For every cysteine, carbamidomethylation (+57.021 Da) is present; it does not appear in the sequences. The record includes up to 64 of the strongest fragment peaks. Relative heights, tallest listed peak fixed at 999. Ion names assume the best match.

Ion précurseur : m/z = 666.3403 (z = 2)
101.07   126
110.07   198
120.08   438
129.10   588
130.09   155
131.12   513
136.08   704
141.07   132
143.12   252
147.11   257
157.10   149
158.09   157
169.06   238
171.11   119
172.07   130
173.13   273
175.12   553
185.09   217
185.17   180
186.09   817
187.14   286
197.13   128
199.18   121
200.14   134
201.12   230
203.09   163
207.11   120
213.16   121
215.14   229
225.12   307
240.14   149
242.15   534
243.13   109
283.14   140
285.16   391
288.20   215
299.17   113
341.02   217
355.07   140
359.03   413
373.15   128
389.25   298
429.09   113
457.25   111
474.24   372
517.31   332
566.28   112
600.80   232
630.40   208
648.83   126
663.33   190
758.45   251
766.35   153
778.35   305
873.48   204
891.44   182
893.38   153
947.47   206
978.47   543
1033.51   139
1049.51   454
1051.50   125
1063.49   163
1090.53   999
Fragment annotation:
m/z 101.07: imm Q
m/z 158.09: y1-NH3
m/z 175.12: y1
m/z 225.12: b2-NH3
m/z 242.15: b2
m/z 288.20: y2
m/z 299.17: b3
m/z 389.25: y3
m/z 517.31: y4
m/z 600.80: y10-H2O^2
m/z 630.40: y5
m/z 758.45: y6
m/z 873.48: y7
m/z 1033.51: y8
m/z 1090.53: y9
Ranking:
1. LQGCDQLQTLR, 0.99
Modifications: only the fixed ones; Mass error: -0.2 ppm; Cleavages seen: 9 of 10; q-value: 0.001; Termini: one end was not made by the enzyme

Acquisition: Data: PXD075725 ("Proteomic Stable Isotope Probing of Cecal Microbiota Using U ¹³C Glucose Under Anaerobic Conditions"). Sample conditions: organism: mouse cecal microbiota; treatment: 100% U-13C glucose labelling; medium: deoxygenated M9 medium with 0.3 g/L sodium thioglycolate; setting: anaerobic incubation. The digest was prepared with trypsin. Fragmentation was carried out by HCD, with Orbitrap Fusion Lumos as the instrument.